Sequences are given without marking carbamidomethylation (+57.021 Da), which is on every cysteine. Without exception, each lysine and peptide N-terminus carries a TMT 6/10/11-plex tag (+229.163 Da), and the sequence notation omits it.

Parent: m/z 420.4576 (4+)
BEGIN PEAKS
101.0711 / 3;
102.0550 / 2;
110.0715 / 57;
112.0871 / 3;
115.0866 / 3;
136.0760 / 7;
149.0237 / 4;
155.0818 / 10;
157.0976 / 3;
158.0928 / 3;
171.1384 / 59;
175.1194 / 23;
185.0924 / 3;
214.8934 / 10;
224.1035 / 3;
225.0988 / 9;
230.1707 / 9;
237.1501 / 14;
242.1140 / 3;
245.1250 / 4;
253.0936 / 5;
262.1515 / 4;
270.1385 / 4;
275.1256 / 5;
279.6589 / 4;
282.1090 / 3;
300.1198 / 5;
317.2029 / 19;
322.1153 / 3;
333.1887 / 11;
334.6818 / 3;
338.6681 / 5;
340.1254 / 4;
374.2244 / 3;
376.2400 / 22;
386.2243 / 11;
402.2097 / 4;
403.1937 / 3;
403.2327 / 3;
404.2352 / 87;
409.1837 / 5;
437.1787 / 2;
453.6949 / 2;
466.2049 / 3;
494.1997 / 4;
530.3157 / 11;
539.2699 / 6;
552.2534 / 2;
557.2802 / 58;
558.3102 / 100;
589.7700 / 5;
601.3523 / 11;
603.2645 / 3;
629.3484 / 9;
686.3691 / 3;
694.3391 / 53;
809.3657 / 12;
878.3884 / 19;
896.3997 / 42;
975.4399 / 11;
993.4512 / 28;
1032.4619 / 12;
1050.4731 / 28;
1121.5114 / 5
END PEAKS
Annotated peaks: b4 at 558.3102; b2 at 404.2352; y5 at 557.2802; H immonium at 110.0715; y6 at 694.3391; y8 at 896.3997; y9 at 993.4512; y10 at 1050.4731; y1 at 175.1194; a2 at 376.2400; b1 at 317.2029; y8-H2O at 878.3884; y10-H2O at 1032.4619; y7 at 809.3657; y9-H2O at 975.4399; b2-H2O at 386.2243; a5 at 601.3523; a4 at 530.3157; y3 at 333.1887; int(PG) at 155.0818; b5 at 629.3484; whole tag at 230.1707; int(HS) at 225.0988; y5-H2O at 539.2699; int(HH) at 275.1256; int(PSD) at 300.1198; y12^2+ at 589.7700; y11 at 1121.5114; int(DH) at 253.0936; y6-H2O^2+ at 338.6681; y2-NH3 at 245.1250; y2 at 262.1515; y4-H2O at 402.2097; y5-H2O^2+ at 270.1385; int(SDH) at 340.1254; int(PSD-H2O) at 282.1090; b6 at 686.3691; int(SPG-H2O) at 224.1035; R-NH3 immonium at 112.0871; int(SP) at 185.0924; int(SPG) at 242.1140; int(SDH-H2O) at 322.1153; y4-NH3 at 403.1937; y1-NH3 at 158.0928; int(SP-CO) at 157.0976; int(PSDH) at 437.1787; y11-H2O^2+ at 552.2534
Interpretation: SSPGAGPSDHHSASR, very strong
Calculated monoisotopic mass: 1677.8022 Da
Intensity explained: 85%
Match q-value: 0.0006
Protein: Lysine-specific demethylase 2A (KDM2A, Q9Y2K7)
Protein positions: 739-753
Organism: Homo sapiens

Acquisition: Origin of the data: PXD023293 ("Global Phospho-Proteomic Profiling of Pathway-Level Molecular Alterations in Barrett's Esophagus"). Sampled organism(s): Homo sapiens. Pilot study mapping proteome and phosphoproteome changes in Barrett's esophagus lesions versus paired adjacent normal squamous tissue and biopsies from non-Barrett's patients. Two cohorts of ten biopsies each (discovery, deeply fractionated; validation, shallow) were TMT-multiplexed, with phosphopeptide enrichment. Sample conditions: material: esophageal biopsy; multiplexed: Barrett's esophagus, paired adjacent normal and non-Barrett's control biopsies. The proteins had been digested by trypsin. The instrument was Q Exactive HF-X. Where isotope peaks gave a fragment's charge, it was converted to its singly charged m/z.